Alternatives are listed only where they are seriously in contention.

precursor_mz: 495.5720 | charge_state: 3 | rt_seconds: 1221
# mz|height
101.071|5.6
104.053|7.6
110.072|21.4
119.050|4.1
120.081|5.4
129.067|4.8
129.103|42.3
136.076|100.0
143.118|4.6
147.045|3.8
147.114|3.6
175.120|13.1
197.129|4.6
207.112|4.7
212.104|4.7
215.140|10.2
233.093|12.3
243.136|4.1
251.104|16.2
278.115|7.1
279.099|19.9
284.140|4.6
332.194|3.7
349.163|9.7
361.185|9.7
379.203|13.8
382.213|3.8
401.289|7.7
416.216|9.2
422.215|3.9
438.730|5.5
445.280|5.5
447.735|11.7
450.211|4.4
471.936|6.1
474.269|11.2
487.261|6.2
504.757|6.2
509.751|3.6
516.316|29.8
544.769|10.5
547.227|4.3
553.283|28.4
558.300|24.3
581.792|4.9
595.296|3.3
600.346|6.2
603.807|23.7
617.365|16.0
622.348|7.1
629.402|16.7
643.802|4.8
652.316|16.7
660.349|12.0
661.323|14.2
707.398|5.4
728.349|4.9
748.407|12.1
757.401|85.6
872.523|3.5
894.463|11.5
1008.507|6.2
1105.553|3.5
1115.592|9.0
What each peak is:
136.076: immonium Y
757.401: y6+
553.283: y9++
603.807: y10++
110.072: immonium H
279.099: b2+
652.316: y11-H2O++
251.104: a2+
661.323: y11++
379.203: y6++
175.120: y1+
660.349: y5+
447.735: y7++
894.463: y7+
474.269: y4+
544.769: y9-NH3++
361.185: y3+
349.163: int(PNH)
1008.507: y8+
504.757: y8++
438.730: y7-H2O++
212.104: int(PN)
284.140: int(PW)
450.211: int(TPNH)
1105.553: y9+
595.296: y10-NH3++
Top hit: YDTPNHPWIGER 99%
Elemental formula: C67H93N19O20
Monoisotopic mass: 1483.6844 Da
Share of listed intensity explained: 59%
Bond coverage: 10 of 11
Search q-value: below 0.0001
Protein's organism: Methanococcus maripaludis
Residues the ladder does not order: G10-E11

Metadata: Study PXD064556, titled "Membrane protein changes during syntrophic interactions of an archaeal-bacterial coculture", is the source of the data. The study's record names Nitratidesulfovibrio vulgaris str. Hildenborough and Methanococcus maripaludis S2. Recorded for this sample: material: whole cells; medium: CCMA medium, anaerobic, 37 °C; time: stationary phase. enzyme=trypsin. Fragment spectra were generated by HCD and measured on Orbitrap Exploris 480.